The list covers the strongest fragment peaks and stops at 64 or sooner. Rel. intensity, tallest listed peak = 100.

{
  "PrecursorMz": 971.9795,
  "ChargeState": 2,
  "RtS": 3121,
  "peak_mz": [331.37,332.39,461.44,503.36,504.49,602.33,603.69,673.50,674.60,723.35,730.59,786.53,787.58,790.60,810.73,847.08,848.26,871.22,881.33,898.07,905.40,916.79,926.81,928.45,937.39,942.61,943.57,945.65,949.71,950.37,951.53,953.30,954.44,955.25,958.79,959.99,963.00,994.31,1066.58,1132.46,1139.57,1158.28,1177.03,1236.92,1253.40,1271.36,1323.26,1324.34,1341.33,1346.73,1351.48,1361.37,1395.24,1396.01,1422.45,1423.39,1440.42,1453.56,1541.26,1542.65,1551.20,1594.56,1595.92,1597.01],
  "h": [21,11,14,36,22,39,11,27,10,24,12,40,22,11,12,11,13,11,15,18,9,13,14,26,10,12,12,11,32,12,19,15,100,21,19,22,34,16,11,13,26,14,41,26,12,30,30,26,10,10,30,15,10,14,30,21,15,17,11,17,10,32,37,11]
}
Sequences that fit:
- FTVDEDC[Propionamide]LYLAVTAPSK (75%)
- none of these (25%)
Annotation: 331.37 y3 | 503.36 y5 | 602.33 y6 | 673.50 y7 | 674.60 y7 M+1 | 786.53 y8 | 787.58 y8 M+1 | 848.26 y15^2+ | 881.33 b7 | 949.71 y9 | 963.00 parent-H2O^2+ | 1139.57 b9-H2O | 1236.92 y11 | 1351.48 y12 | 1595.92 y14 | 1597.01 y14 M+1

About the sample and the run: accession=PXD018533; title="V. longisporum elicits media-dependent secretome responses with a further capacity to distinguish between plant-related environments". Material from Verticillium longisporum was analysed. Sample details: strain: Vl43; material: culture supernatant (exoproteome); medium: simulated xylem medium; time: 4 days in test medium after 4 days pre-culture. Protease: trypsin. Acquired on LTQ Orbitrap Velos with CID. Fragment m/z values are accurate only to about 0.5.